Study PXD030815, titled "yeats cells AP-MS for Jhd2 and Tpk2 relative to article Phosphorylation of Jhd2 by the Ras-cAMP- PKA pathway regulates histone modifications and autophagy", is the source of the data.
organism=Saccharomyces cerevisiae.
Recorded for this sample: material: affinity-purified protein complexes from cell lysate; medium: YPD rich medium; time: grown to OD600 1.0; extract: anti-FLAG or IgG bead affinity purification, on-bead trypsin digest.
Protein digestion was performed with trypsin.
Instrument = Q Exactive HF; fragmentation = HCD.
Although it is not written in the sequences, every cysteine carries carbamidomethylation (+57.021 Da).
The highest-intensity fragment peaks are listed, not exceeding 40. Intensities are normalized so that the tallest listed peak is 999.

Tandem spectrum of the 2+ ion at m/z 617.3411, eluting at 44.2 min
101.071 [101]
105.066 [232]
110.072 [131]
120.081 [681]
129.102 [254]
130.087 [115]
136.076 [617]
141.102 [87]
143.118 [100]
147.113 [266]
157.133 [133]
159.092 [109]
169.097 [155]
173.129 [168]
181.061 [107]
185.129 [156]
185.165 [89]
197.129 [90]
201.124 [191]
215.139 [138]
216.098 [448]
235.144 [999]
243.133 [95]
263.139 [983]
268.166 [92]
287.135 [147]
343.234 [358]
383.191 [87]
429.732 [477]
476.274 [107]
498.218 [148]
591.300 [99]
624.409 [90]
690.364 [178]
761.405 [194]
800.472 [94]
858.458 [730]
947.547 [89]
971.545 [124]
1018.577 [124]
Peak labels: 147.113 [y1], 343.234 [y3], 800.472 [y7], 947.547 [y8], 1018.577 [y9], 216.098 [b2], 287.135 [b3], 129.102 [y1-H2O], 130.087 [y1-NH3], 101.071 [Imm-Q], 120.081 [Imm-F]
Possible sequences:
  SQAFACLLPVK	90%
Monoisotopic mass: 1232.6587 Da
Explained intensity: 28%
Bond coverage: 5 of 10
From protein: GMP synthase [glutamine-hydrolyzing] (GUA1, P38625)
Protein positions: 445-455
Organism: Saccharomyces cerevisiae
Observed mass: 1232.668 Da